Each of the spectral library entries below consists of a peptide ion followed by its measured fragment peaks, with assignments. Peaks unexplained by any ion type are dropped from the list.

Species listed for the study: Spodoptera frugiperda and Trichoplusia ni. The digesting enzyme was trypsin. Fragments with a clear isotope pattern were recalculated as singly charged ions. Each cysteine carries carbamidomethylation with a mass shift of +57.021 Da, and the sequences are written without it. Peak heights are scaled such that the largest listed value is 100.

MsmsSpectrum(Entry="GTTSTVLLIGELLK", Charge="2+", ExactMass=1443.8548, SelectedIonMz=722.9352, mz_values=np.array([141.066,147.113,242.117,260.195,300.156,502.324,559.347,672.430,785.516,898.593,997.664,1098.715]), intensity_values=np.array([11,17,16,19,28,17,87,60,100,67,53,56]), ann=["b2-18","y1","b3-18","y2","int. IGE","y4","y5","y6","y7","y8","y9","y10"])
Reliability: 99%

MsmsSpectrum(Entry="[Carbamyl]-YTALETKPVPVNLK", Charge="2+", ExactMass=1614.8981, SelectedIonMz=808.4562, mz_values=np.array([129.102,130.086,136.076,147.113,173.091,179.082,207.077,230.151,260.197,290.114,308.124,311.172,357.215,361.152,374.242,379.162,415.220,424.255,492.247,570.362,621.285,654.901,705.417,722.330,766.486,894.580,995.637,1107.648,1124.668,1237.762,1308.789,1615.909]), intensity_values=np.array([19,3,6,8,3,13,20,5,21,27,31,17,5,53,22,62,4,5,20,100,4,5,6,4,93,13,30,4,56,24,6,50]), ann=["y1-18","y1-17","Imm-Y","y1","int. TA","a1","b1","int. TK","y2","b2-18","b2","int. PVN","y3-17","b3-18","y3","b3","int. TALE","int. PVNL","b4","y5","b5","y12^2","y13^2","b6","y7","y8","y9","y10-17","y10","y11","y12","p"])
Reliability: 90%